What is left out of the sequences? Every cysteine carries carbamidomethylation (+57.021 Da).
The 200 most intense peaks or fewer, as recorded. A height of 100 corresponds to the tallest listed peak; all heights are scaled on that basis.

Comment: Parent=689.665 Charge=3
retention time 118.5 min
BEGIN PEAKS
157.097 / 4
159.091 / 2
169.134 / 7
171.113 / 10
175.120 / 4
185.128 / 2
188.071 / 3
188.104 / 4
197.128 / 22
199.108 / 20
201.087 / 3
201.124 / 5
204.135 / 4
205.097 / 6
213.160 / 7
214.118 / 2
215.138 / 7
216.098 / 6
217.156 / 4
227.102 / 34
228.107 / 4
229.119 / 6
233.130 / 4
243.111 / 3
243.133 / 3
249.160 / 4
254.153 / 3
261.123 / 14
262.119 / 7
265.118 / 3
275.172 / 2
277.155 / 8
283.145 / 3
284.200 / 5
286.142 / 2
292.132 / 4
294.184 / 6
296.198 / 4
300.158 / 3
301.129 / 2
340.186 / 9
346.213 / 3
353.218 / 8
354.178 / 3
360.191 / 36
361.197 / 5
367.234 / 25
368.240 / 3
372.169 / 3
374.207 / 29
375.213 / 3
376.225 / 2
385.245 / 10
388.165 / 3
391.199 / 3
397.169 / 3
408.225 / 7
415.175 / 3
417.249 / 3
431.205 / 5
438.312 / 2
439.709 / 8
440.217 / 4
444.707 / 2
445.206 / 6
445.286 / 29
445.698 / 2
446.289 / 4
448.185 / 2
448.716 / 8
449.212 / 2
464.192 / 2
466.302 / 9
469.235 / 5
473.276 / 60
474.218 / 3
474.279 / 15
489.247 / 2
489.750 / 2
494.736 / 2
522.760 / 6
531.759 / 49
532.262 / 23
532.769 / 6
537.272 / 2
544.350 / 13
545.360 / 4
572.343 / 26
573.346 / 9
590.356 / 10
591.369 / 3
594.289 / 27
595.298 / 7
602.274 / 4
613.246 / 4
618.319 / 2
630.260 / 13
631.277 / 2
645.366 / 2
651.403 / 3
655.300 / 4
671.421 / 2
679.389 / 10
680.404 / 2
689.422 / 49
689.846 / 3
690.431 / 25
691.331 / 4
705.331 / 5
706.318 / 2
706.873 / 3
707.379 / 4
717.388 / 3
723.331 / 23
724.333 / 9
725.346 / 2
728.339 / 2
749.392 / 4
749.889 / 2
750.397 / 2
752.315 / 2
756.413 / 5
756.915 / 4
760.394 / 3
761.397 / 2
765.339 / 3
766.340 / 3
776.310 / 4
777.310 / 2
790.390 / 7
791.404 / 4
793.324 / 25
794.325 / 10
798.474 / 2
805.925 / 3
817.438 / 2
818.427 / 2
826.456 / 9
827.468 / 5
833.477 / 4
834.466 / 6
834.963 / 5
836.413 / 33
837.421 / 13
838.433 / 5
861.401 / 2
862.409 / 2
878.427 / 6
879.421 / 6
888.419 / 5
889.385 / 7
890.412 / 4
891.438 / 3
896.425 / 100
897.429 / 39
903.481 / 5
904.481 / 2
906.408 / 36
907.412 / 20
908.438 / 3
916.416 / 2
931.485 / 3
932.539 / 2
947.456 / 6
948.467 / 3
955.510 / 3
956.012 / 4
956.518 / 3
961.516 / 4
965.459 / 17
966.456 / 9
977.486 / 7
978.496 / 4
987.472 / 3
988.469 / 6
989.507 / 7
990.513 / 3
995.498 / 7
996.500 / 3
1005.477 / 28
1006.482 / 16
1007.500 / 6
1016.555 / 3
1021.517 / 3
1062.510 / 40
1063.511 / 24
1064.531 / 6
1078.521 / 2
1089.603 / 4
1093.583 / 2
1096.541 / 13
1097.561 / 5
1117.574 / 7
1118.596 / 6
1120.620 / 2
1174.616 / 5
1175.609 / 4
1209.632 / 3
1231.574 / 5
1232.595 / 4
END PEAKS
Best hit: NTNYHYLVPELEGENFK (99%)
Mods: none; Calculated monoisotopic mass: 2065.9745 Da; Cleavages seen: 12 of 16; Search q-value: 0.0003; Protein match: 5-methyltetrahydropteroyltriglutamate--homocysteine methyltransferase (metE, O67606); Protein positions: 108-124; Taxon: Aquifex aeolicus; Neutral mass: 2065.973 Da; Termini: one end was not made by the enzyme; Order taken from the database: N1-T2, N3-H5, F16-K17
Marked peaks: 473.276 internal-YLVP; 531.759 y9++; 1062.510 y9; 906.408 b7; 836.413 y7; 1005.477 b8; 594.289 y5; 793.324 b6; 1063.511 y9 isotope; 723.331 y6; 532.262 y9++ isotope; 907.412 b7 isotope; 965.459 y8; 1006.482 b8 isotope; 474.279 internal-YLVP isotope; 630.260 b5; 837.421 y7 isotope; 794.325 b6 isotope; 724.333 y6 isotope; 966.456 y8 isotope; 340.186 internal-PEL; 277.155 y2-NH3; 889.385 b7-NH3; 977.486 a8; 408.225 y3; 595.298 y5 isotope; 294.184 y2; 216.098 b2; 1231.574 b10; 978.496 a8 isotope; 188.104 a2; 397.169 b6++; 415.175 internal-NYH; 391.199 y3-NH3; 300.158 internal-LEG; 388.165 b6-H2O++; 987.472 b8-H2O; 376.225 internal-YLV; 464.192 internal-YHY; 444.707 b7-H2O++; 448.185 internal-GENF; 537.272 y4

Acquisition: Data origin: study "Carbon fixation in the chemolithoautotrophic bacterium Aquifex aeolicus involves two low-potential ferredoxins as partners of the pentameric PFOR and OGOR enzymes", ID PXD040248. Sample: Aquifex aeolicus. Sample details: strain: VF5; material: cells; medium: SME mineral medium with thiosulfate under H2/CO2; time: late exponential phase; extract: total protein extract (5% SDS), S-Trap digestion. The peptides result from digestion with trypsin. Which instrument and fragmentation? Q Exactive and HCD.